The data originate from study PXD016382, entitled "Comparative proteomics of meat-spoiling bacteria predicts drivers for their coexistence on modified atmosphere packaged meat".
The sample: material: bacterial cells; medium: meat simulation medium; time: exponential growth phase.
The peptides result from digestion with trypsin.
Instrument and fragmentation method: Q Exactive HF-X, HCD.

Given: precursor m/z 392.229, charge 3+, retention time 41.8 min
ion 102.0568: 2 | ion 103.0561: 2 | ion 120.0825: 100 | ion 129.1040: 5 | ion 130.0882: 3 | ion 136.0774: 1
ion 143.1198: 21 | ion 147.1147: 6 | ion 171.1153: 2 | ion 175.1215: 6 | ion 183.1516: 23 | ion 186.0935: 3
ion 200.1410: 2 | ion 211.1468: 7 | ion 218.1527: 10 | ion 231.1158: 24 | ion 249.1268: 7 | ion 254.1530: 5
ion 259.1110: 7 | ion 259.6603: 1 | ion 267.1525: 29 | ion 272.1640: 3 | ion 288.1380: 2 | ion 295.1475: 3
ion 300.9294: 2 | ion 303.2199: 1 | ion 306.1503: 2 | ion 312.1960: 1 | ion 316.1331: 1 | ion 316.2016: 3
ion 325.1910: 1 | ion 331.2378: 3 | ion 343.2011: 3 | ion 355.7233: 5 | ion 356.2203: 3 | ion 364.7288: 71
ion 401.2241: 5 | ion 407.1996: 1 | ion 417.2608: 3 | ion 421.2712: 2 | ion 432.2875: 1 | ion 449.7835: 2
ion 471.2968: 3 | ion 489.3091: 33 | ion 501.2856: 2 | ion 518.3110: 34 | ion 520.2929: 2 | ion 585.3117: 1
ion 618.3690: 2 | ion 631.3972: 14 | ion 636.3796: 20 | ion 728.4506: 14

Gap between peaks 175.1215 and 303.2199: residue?
The gap amounts to 128.0984; the matching residue is lysine (K) at residue mass 128.0950.

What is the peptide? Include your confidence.
1) EFGIPITNKR | 0.99

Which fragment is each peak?
- a1, 102.0568
- F immonium, 120.0825
- internal-GI-CO, 143.1198
- internal-GI, 171.1153
- y1, 175.1215
- internal-IP-CO, 183.1516
- internal-IP, 211.1468
- a2, 249.1268
- b2-H2O, 259.1110
- y4++, 259.6603
- y2, 303.2199
- a3, 306.1503
- internal-PIT, 312.1960
- b3-H2O, 316.1331
- y5++, 316.2016
- y6-H2O++, 355.7233
- y6++, 364.7288
- y3, 417.2608
- y7++, 421.2712
- y8++, 449.7835
- y4-NH3, 501.2856
- y4, 518.3110
- y5, 631.3972
- y6, 728.4506
Apparently also in the isolation window: FFGTIAK (2+, m/z 392.23): y1 147.1147, y2 218.1527, b2 295.1475, y3 331.2378, y4 432.2875, y5 489.3091, y6 636.3796